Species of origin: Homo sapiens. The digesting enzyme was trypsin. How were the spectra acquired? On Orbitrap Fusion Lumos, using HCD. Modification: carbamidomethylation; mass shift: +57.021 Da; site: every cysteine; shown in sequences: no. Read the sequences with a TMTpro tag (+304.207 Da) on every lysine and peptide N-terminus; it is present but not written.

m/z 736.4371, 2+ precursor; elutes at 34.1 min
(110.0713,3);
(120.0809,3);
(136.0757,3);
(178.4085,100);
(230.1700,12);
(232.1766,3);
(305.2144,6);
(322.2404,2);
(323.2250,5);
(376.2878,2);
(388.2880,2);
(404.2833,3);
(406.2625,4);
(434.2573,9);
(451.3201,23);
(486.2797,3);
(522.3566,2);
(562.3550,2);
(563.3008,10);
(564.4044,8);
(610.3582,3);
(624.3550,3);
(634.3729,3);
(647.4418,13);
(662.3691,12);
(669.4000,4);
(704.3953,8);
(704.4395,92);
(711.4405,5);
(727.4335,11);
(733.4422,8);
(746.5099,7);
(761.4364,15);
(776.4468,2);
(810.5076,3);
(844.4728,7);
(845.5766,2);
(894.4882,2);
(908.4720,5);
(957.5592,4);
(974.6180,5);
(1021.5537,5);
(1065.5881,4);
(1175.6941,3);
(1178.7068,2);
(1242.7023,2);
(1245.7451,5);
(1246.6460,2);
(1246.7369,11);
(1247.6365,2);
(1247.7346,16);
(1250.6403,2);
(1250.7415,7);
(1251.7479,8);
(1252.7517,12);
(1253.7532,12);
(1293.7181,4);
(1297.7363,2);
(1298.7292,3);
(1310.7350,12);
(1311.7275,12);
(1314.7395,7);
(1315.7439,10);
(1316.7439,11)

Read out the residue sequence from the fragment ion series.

Since the precursor at m/z 736.4371 has charge 2+, its neutral mass is 1470.860 Da.

y series, C-terminal end first, starting from the mass of water plus a proton (19.018):
y1 451.3201: +432.3023 = K(+304.21)
y2 564.4044: +113.0843 = L/I
y3 711.4405: +147.0361 = M(+15.99)
y4 810.5076: +99.0671 = V
From the final y ion to the whole peptide (MH+): 661.36 = residues left unassigned

Reading the b ions from the N-terminus, with a proton (1.007) as the start:
b1 434.2573: +433.2500 = E with the terminal +304.21
b2 563.3008: +129.0435 = E
b3 662.3691: +99.0683 = V
b4 761.4364: +99.0673 = V
b5 908.4720: +147.0356 = M(+15.99)
b6 1021.5537: +113.0817 = L/I
Last b -> MH+ - H2O (whole peptide): 432.30 = K(+304.21)

It matches EEVVM(+15.99)LK, which is 1470.861 Da by calculation. Note that the steps do not separate L from I.

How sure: 0.99
Fragment ions:
m/z 305.2144: intact tag
m/z 406.2625: a1
m/z 434.2573: b1
m/z 451.3201: y1
m/z 563.3008: b2
m/z 564.4044: y2
m/z 634.3729: a3
m/z 647.4418: y3-CH4SO
m/z 662.3691: b3
m/z 704.4395: precursor-CH4SO^2
m/z 711.4405: y3
m/z 727.4335: precursor-H2O^2
m/z 733.4422: a4
m/z 746.5099: y4-CH4SO
m/z 761.4364: b4
m/z 810.5076: y4
m/z 844.4728: b5-CH4SO
m/z 845.5766: y5-CH4SO
m/z 908.4720: b5
m/z 957.5592: b6-CH4SO
m/z 974.6180: y6-CH4SO
m/z 1021.5537: b6